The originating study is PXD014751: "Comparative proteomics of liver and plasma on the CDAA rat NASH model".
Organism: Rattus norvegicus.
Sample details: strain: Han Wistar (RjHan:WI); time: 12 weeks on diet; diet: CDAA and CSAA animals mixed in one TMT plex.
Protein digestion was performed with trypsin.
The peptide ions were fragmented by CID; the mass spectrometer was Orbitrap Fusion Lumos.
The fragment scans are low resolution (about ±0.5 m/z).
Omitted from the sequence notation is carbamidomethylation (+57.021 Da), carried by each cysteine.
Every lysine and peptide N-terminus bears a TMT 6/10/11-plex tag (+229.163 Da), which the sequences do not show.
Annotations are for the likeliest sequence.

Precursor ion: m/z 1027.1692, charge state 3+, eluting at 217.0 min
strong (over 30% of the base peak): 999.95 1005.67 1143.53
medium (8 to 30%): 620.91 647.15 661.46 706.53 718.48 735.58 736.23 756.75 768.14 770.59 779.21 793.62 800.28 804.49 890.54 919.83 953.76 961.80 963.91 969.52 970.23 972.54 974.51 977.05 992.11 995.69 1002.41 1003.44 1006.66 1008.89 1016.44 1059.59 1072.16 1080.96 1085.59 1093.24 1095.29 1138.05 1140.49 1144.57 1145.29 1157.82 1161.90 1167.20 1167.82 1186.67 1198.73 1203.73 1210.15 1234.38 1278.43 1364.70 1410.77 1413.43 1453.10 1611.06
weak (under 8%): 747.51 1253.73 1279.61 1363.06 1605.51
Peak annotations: [(890.54, "y8"), (1234.38, "y11 +TNE"), (661.46, "y12^2 +S"), (919.83, "y17^2"), (1138.05, "y21^2"), (804.49, "b5"), (1143.53, "b8 +PEL"), (1410.77, "b11 +PAV"), (1611.06, "b13 +AE"), (1095.29, "b18^2"), (1144.57, "b8 M+1")]
Best match: LNFLSPELPAVAEFSTNETM(+15.99)GHSADR via the M+1 peak
Certainty: less likely
Measured neutral mass: 3078.486 Da (M+1 peak)